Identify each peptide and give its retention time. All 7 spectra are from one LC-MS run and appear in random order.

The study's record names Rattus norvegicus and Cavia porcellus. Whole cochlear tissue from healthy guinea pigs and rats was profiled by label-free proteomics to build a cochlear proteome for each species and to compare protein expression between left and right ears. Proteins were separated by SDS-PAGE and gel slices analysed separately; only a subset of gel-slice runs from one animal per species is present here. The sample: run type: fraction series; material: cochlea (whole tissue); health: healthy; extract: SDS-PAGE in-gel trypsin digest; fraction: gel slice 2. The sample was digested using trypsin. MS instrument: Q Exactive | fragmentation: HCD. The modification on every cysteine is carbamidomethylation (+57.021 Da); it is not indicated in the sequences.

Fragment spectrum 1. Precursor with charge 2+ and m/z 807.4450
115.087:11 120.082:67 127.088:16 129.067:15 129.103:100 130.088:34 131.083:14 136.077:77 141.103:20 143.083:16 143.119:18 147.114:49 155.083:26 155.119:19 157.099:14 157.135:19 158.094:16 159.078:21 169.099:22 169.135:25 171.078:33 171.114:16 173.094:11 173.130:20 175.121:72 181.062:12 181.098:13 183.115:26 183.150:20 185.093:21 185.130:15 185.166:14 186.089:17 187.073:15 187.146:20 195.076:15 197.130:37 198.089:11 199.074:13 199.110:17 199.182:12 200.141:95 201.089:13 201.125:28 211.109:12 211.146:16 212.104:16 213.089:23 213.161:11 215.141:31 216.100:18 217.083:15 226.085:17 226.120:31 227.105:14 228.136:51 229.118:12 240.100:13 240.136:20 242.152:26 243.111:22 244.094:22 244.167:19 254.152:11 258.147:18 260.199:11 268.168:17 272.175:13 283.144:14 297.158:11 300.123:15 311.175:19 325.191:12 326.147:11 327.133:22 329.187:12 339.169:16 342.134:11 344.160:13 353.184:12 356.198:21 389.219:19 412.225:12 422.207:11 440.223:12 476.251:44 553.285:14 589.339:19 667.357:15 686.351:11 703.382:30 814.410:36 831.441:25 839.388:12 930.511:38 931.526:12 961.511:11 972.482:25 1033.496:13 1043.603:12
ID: NIQNTLVQNLSGGQK [very high, 99%]
Ion assignments:
y1-H2O: 129.103
y1-NH3: 130.088
y1: 147.114
a2: 200.141
b2-NH3: 211.109
b2: 228.136
GGQ internal: 243.111
y2-NH3: 258.147
NTL-H2O internal: 311.175
NTL internal: 329.187
b3-NH3: 339.169
QNT internal: 344.160
b3: 356.198
y4: 389.219
y5: 476.251
b5-H2O: 553.285
y6: 589.339
b6-NH3: 667.357
y7-NH3: 686.351
y7: 703.382
y8-NH3: 814.410
y8: 831.441
y9: 930.511
y10: 1043.603
Recorded at 31.0 min

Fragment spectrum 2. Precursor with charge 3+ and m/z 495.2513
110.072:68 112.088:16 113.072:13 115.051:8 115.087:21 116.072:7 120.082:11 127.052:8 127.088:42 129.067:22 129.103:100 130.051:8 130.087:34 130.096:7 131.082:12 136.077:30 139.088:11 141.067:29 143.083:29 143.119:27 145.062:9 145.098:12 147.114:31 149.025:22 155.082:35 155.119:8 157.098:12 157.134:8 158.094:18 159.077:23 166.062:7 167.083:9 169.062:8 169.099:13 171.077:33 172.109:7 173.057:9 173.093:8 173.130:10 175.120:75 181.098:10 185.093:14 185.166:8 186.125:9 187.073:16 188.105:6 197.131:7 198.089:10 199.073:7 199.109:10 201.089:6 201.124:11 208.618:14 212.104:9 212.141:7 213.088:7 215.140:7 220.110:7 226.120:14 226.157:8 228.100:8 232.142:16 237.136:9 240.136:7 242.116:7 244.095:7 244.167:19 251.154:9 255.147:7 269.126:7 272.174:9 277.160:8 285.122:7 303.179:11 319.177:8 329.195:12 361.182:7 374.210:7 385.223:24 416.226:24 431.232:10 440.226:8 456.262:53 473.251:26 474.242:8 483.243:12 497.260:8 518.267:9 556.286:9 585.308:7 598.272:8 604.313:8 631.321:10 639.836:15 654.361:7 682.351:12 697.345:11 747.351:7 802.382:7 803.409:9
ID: RLDAPEGGGGTGPSGR [very high, 99%]
Ion assignments:
R-NH3 immonium: 112.088
b2-NH3 2+: 127.088
y1-NH3: 158.094
y1: 175.120
y4 2+: 208.618
y2: 232.142
GPS internal: 242.116
EGG internal: 244.095
b5 2+: 277.160
y3: 319.177
b3: 385.223
y4: 416.226
b4: 456.262
y5: 473.251
y6-H2O: 556.286
y7: 631.321
a6: 654.361
b6: 682.351
y10: 802.382
Recorded at 16.7 min

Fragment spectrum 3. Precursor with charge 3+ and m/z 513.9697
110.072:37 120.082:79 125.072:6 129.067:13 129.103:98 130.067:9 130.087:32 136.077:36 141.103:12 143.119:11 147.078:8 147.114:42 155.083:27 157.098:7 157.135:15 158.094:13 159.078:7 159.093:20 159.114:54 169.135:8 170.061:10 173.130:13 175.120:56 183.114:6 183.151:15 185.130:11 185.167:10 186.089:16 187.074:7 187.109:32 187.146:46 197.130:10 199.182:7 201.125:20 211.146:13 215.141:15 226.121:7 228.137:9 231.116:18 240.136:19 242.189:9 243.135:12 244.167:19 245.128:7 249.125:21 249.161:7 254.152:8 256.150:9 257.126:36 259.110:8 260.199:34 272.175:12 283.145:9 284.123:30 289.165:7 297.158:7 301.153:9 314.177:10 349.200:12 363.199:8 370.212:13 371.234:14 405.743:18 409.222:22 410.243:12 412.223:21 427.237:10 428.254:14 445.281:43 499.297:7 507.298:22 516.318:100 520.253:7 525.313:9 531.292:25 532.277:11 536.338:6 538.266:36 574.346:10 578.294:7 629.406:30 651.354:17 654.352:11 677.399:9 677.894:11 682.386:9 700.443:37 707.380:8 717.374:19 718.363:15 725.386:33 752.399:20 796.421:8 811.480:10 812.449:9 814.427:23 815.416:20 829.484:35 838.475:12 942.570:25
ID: VSPGEKLEAIAGQLK [very high, 99%]
Ion assignments:
y1-H2O: 129.103
y1-NH3: 130.087
y1: 147.114
a2: 159.114
b2: 187.109
y2-H2O: 242.189
AGQ internal: 257.126
y2: 260.199
IAGQ internal: 370.212
y3-NH3: 371.234
PGEK internal: 412.223
y4-NH3: 428.254
y4: 445.281
y5-NH3: 499.297
y5: 516.318
y6: 629.406
PGEKLE internal: 654.352
y13 2+: 677.399
y13 2+ M+1: 677.894
y7: 700.443
y8-H2O: 811.480
y8: 829.484
y9: 942.570
Recorded at 33.3 min

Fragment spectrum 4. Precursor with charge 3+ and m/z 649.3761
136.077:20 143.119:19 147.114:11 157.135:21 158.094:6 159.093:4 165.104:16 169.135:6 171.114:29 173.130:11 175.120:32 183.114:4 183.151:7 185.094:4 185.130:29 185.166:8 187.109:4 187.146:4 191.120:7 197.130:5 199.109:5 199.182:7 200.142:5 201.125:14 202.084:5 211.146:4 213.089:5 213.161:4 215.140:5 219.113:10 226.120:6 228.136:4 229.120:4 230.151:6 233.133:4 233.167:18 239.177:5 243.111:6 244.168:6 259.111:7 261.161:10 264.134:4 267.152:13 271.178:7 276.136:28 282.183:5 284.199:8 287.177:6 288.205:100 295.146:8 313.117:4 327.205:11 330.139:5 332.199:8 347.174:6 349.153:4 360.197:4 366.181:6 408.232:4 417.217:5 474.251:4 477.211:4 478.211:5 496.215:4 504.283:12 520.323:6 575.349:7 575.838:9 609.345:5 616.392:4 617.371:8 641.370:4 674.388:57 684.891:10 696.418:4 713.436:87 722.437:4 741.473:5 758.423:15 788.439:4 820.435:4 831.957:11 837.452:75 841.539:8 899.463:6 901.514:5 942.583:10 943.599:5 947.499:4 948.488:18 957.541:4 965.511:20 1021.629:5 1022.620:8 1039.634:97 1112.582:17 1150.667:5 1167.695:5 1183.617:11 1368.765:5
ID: VAIFFSNQPTKPSLQLR [very high, 99%]
Ion assignments:
a2: 143.119
y1-NH3: 158.094
b2: 171.114
SL-CO internal: 173.130
y1: 175.120
SL-H2O internal: 183.114
PS internal: 185.094
PT internal: 199.109
SL internal: 201.125
SN internal: 202.084
QP internal: 226.120
TK internal: 230.151
IF-CO internal: 233.167
NQ internal: 243.111
IF internal: 261.161
FF-CO internal: 267.152
y2-NH3: 271.178
b3: 284.199
y2: 288.205
FF internal: 295.146
PTK internal: 327.205
FSN internal: 349.153
IFF internal: 408.232
FSNQ internal: 477.211
y9 2+: 520.323
y10-H2O 2+: 575.349
y10-NH3 2+: 575.838
y11 2+: 641.370
y12 2+: 684.891
y6: 713.436
y13 2+: 758.423
y14 2+: 831.957
y7: 841.539
y8: 942.583
y9-H2O: 1021.629
y9: 1039.634
y10-NH3: 1150.667
y10: 1167.695
y12: 1368.765
Likely interfering peptide: IAFQYGITDLR, 2+, precursor 648.86. Ions: b2 185.130, b3 332.199, y4 504.283, y5 617.371, y6 674.388, y7 837.452, y8 965.511, y9 1112.582, y10 1183.617
Recorded at 34.8 min

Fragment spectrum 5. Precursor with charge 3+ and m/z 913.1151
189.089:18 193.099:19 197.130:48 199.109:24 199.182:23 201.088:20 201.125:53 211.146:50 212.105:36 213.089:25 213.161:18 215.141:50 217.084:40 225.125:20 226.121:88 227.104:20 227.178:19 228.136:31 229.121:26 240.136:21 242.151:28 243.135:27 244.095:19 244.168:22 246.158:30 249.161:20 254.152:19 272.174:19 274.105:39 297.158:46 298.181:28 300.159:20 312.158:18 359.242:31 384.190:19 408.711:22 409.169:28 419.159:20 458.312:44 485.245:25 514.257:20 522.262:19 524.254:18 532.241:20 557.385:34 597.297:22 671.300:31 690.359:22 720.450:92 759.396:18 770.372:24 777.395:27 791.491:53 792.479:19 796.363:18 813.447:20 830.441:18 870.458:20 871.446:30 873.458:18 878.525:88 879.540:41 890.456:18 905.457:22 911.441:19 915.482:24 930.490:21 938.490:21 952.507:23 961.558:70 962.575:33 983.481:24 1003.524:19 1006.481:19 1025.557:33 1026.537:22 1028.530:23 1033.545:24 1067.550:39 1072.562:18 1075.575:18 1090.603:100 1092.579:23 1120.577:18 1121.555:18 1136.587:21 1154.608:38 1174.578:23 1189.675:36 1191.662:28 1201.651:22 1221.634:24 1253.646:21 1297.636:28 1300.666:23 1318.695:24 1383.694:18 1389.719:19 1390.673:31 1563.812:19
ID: SEGYLYTPQASSAEVEM(ox)SAYVVLAR [very high, 99%]
Ion assignments:
a2: 189.089
b2: 217.084
y2: 246.158
b3: 274.105
PQA internal: 297.158
AEV internal: 300.159
y3: 359.242
PQAS internal: 384.190
b4-H2O: 419.159
y4: 458.312
b5-H2O: 532.241
y5: 557.385
y6: 720.450
y7: 791.491
b7-H2O: 796.363
y8: 878.525
y17-NH3 2+: 905.457
b8: 911.441
y9-CH4SO: 961.558
y9: 1025.557
y10-CH4SO: 1090.603
y10-H2O: 1136.587
y10: 1154.608
y11-CH4SO: 1189.675
y11: 1253.646
y15-CH4SO: 1563.812
Recorded at 38.8 min

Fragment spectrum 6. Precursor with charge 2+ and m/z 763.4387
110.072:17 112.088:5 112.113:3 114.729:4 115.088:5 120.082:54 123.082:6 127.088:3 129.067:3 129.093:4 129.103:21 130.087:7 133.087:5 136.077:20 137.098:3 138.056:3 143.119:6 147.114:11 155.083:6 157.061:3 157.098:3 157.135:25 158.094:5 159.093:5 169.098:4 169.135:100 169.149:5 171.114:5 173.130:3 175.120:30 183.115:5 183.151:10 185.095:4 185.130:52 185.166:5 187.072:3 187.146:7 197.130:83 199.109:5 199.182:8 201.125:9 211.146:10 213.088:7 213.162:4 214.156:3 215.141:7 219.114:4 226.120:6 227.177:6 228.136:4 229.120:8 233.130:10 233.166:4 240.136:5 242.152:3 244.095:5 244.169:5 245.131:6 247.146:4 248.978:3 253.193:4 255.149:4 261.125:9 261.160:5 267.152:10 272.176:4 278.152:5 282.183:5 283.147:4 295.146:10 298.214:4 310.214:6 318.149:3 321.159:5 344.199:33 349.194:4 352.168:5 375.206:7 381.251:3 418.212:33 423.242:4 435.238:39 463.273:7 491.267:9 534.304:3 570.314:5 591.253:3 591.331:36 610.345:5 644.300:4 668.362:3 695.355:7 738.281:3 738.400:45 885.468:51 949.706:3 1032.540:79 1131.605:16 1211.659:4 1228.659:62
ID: LAIPVFFFGVPYR [very high, 99%]
Ion assignments:
R-NH3 immonium: 112.088
F immonium: 120.082
GV-CO internal: 129.103
Y immonium: 136.077
GV internal: 157.098
a2: 157.135
y1-NH3: 158.094
PV-CO internal: 169.135
y1: 175.120
IP-CO internal: 183.151
b2: 185.130
PV internal: 197.130
IP internal: 211.146
PY-CO internal: 233.130
VF internal: 247.146
PY internal: 261.125
FF-CO internal: 267.152
AIP internal: 282.183
FF internal: 295.146
b3: 298.214
IPV internal: 310.214
y2-NH3: 321.159
PVF internal: 344.199
FFG internal: 352.168
AIPV internal: 381.251
y3-NH3: 418.212
y3: 435.238
PVFF internal: 491.267
y4: 534.304
y5: 591.331
PVFFFG internal: 695.355
y6: 738.400
y7: 885.468
y8: 1032.540
y9: 1131.605
y10: 1228.659
Recorded at 50.8 min

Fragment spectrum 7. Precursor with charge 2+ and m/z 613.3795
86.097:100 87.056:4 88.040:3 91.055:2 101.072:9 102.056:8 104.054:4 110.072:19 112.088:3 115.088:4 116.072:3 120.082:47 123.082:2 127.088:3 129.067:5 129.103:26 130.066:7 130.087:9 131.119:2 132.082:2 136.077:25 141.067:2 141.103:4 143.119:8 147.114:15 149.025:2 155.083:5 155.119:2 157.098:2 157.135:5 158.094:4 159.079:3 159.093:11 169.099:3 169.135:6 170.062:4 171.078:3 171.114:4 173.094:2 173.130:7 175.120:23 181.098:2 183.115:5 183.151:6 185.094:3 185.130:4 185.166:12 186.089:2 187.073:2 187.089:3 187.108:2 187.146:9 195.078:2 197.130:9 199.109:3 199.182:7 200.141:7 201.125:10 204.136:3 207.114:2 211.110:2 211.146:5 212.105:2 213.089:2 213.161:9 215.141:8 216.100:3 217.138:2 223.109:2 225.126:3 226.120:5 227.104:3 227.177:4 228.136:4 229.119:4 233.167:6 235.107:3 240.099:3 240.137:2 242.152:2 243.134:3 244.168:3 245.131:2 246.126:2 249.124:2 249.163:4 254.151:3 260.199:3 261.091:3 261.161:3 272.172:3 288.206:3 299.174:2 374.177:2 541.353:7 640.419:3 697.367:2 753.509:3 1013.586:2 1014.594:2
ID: LVMELVPVGLR [very high, 99%]
Ion assignments:
L/I immonium: 86.097
E immonium: 102.056
M immonium: 104.054
R-NH3 immonium: 112.088
y1-NH3: 158.094
y1: 175.120
a2: 185.166
b2: 213.161
PVG internal: 254.151
y2: 288.206
MEL internal: 374.177
y5: 541.353
y6: 640.419
y7: 753.509
y9: 1013.586
y9 M+1: 1014.594
Recorded at 39.0 min